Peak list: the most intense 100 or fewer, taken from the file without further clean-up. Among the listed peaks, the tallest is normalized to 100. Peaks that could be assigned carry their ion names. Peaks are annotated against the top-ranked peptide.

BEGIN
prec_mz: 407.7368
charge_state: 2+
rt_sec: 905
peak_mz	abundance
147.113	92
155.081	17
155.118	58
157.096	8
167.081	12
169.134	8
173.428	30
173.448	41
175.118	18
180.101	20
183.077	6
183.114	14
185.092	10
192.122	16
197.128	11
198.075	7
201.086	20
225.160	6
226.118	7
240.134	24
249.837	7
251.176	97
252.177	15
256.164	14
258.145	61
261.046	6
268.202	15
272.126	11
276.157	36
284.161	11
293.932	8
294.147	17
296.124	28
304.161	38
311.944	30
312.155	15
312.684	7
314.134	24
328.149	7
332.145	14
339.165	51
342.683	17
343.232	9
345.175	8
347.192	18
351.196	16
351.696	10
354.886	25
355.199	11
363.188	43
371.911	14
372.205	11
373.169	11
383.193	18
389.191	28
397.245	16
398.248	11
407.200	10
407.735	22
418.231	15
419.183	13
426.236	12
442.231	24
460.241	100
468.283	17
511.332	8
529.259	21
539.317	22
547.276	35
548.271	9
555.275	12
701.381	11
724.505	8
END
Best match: no reliable match
Measured neutral mass: 813.459 Da

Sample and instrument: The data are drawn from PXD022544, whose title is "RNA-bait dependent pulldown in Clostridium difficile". The sample was prepared from Clostridioides difficile 630. RNA-binding proteins of Clostridium difficile strain 630 were captured from cell lysate with biotinylated bait RNAs on streptavidin beads and identified by mass spectrometry. Protein digestion was performed with trypsin. Fragmentation by HCD; spectra measured on Orbitrap Fusion.